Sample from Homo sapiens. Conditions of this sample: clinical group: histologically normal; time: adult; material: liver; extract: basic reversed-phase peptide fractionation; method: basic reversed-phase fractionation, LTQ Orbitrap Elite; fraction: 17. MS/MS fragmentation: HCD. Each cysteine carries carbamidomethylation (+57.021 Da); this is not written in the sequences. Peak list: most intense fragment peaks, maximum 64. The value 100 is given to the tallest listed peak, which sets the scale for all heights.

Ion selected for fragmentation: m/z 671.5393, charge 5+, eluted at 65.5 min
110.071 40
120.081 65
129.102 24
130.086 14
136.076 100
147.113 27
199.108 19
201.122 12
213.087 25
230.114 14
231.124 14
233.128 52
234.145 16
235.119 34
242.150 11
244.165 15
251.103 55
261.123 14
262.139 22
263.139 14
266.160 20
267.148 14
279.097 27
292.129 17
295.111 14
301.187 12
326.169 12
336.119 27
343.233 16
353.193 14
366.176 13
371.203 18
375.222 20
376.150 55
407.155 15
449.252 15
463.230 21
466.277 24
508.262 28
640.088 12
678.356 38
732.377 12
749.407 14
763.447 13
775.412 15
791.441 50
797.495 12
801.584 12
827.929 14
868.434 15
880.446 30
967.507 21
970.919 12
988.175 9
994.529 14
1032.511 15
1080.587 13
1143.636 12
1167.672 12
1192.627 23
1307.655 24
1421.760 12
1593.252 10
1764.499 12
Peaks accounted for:
147.11 y1 +K
234.15 y2 +S
371.20 y3 +H
508.26 y4 +H
749.41 y6 +QL
880.45 y7 +M
1192.63 y10 +AQI
1307.66 y11 +N[Deamidated]
827.93 y14++ +PHI
266.16 b2 +KH
353.19 b3 +S
466.28 b4 +L
678.36 b6 +PD
791.44 b7 +L
129.10 y1-H2O
130.09 y1-NH3
732.38 y6-NH3
449.25 b4-NH3
763.45 a7
242.15 int(GAL)
292.13 int(YGA)
326.17 int(LPD)
336.12 int(DYG)
366.18 int(HIN[Deamidated])
376.15 int(PYD)
407.16 int(DYGA)
463.23 int(PHIN[Deamidated])
110.07 imm(H)
136.08 imm(Y)
Assignment: KHSLPDLPYDYGALEPHIN[Deamidated]AQIMQLHHSK
Confidence in the match: fairly high
Elemental formula: C151H229N41O44S; Error: -1.8 ppm; Matched intensity: 52%; Cleavages seen: 14 of 28; Protein match: Superoxide dismutase [Mn], mitochondrial (SOD2, P04179); Organism: Homo sapiens; Observed mass: 3352.660 Da; Residues the ladder does not order: K1-H2, P5-D6, P8-E15, P16-I18, A20-I22, Q24-L25